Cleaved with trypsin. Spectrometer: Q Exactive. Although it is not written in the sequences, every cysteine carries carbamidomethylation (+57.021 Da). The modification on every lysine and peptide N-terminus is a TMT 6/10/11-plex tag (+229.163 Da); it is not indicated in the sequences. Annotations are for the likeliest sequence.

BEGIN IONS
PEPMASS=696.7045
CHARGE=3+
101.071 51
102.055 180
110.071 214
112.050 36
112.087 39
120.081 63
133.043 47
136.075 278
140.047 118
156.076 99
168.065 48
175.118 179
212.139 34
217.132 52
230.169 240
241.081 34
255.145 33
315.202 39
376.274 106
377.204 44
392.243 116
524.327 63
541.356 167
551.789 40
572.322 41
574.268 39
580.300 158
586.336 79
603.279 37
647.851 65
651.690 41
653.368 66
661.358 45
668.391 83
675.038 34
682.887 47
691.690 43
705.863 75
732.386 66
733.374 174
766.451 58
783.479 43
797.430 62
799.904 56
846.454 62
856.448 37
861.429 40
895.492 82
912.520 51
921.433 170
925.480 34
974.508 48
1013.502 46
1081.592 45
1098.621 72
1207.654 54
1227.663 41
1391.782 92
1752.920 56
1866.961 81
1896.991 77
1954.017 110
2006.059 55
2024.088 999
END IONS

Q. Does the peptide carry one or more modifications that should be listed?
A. Yes, as follows: oxidation on M1.

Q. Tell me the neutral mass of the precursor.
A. 2087.092 Da, i.e. (m/z − 1.00728) × 3.

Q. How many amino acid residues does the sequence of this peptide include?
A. It has 15 residues.

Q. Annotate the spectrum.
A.
mz,ion
101.071,immonium Q
102.055,immonium E
112.087,immonium R-17
175.118,y1
230.169,tag ion
255.145,y2-17
377.204,b1
392.243,y6^2
524.327,y4-17
541.356,y4
653.368,y5-17
668.391,b4-64
732.386,b4
766.451,y6-17
783.479,y6
797.430,b5-64
799.904,y13^2
856.448,y14^2
861.429,b5
895.492,y7-17
912.520,y7
1013.502,b7-64
1081.592,y9-17
1098.621,y9
1227.663,y10
1752.920,b13-64

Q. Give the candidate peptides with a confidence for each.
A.
1. M(+15.99)LNQEESVELELRPR [high, 99%]

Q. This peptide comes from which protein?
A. Dolichyl-diphosphooligosaccharide--protein glycosyltransferase subunit 1 (NEMVEDRAFT_v1g241029, A7RVR9), residues 300 to 314.

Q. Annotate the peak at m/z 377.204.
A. m/z 377.204 = b1; the first residue (M), charge 1+.